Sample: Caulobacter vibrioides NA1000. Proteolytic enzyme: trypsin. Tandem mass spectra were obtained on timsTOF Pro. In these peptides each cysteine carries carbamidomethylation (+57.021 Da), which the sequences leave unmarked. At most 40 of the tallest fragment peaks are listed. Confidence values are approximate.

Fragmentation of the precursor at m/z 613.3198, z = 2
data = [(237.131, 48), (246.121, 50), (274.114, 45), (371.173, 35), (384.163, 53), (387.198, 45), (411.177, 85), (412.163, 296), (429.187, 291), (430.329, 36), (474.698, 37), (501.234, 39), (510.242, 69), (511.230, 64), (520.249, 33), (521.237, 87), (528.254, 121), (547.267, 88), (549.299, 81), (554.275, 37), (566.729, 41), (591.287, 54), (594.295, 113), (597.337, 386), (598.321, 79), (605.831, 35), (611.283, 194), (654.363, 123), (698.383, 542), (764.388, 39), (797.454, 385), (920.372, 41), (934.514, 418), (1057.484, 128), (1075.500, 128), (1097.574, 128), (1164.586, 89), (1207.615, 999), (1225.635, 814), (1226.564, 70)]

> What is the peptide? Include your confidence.
QYHVTPLPDR, 99%

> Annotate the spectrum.
prec (1225.635), y6 (698.383), y8 (934.514), y5 (597.337), y7 (797.454), b3-NH3 (412.163), b3 (429.187), b5-H2O (611.283), y9 (1097.574), b4 (528.254), b3-H2O (411.177), y9(2+) (549.299), b4-H2O (510.242), b4-NH3 (511.230), b2-H2O (274.114), y3 (387.198)